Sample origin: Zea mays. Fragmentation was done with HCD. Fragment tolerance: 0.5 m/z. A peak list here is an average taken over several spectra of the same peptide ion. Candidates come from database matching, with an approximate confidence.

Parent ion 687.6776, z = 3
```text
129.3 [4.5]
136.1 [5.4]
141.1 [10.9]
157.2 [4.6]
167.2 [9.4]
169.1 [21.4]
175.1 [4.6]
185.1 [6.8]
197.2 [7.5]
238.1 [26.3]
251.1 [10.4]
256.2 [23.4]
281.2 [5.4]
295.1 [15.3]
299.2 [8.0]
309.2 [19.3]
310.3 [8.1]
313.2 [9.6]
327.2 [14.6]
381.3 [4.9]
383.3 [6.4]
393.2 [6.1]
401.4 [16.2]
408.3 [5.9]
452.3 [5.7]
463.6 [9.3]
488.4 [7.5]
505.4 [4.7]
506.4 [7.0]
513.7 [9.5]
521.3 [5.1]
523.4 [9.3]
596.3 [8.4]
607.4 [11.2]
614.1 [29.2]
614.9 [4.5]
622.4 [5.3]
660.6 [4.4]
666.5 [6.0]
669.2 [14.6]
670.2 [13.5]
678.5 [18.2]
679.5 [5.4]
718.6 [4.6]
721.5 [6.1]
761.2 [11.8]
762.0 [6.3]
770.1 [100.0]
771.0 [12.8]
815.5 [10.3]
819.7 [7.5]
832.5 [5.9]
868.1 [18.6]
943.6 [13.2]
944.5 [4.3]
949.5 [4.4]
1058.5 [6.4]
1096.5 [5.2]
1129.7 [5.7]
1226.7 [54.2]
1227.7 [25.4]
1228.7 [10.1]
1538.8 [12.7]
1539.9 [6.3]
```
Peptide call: APSAPVPSQPADQHATLMSR
Certainty: 0.99
Modifications: none; Monoisotopic mass: 2060.0109 Da; Backbone bonds with an ion: 16 of 19; Stretches of unproven order: A1-P2, H14-A15, M18-S19
Marked peaks:
```text
129.3 [4.5] <?>
136.1 [5.4] <?>
141.1 [10.9] <a_2>
157.2 [4.6] <y_1-H2O>
167.2 [9.4] <?>
169.1 [21.4] <b_2>
175.1 [4.6] <y_1>
185.1 [6.8] <?>
197.2 [7.5] <y_3 2+>
238.1 [26.3] <b_3-H2O>
251.1 [10.4] <?>
256.2 [23.4] <b_3>
281.2 [5.4] <?>
295.1 [15.3] <?>
299.2 [8.0] <a_4>
309.2 [19.3] <b_4-H2O>
310.3 [8.1] <?>
313.2 [9.6] <?>
327.2 [14.6] <b_4>
381.3 [4.9] <?>
383.3 [6.4] <?>
393.2 [6.1] <y_3>
401.4 [16.2] <?>
408.3 [5.9] <y_7 2+>
452.3 [5.7] <y_12 3+>
463.6 [9.3] <?>
488.4 [7.5] <y_4-H2O>
505.4 [4.7] <b_6-H2O>
506.4 [7.0] <y_4>
513.7 [9.5] <y_14 3+>
521.3 [5.1] <?>
523.4 [9.3] <b_6>
596.3 [8.4] <?>
607.4 [11.2] <y_5>
614.1 [29.2] <y_11 2+>
614.9 [4.5] <?>
622.4 [5.3] <?>
660.6 [4.4] <?>
666.5 [6.0] <?>
669.2 [14.6] <?>
670.2 [13.5] <?>
678.5 [18.2] <?>
679.5 [5.4] <?>
718.6 [4.6] <?>
721.5 [6.1] <y_13 2+>
761.2 [11.8] <?>
762.0 [6.3] <?>
770.1 [100.0] <y_14 2+>
771.0 [12.8] <?>
815.5 [10.3] <y_7>
819.7 [7.5] <y_15 2+>
832.5 [5.9] <?>
868.1 [18.6] <y_16 2+>
943.6 [13.2] <y_8>
944.5 [4.3] <y_8 iso1>
949.5 [4.4] <?>
1058.5 [6.4] <y_9>
1096.5 [5.2] <?>
1129.7 [5.7] <y_10>
1226.7 [54.2] <y_11>
1227.7 [25.4] <y_11 iso1>
1228.7 [10.1] <?>
1538.8 [12.7] <y_14>
1539.9 [6.3] <y_14 iso1>
```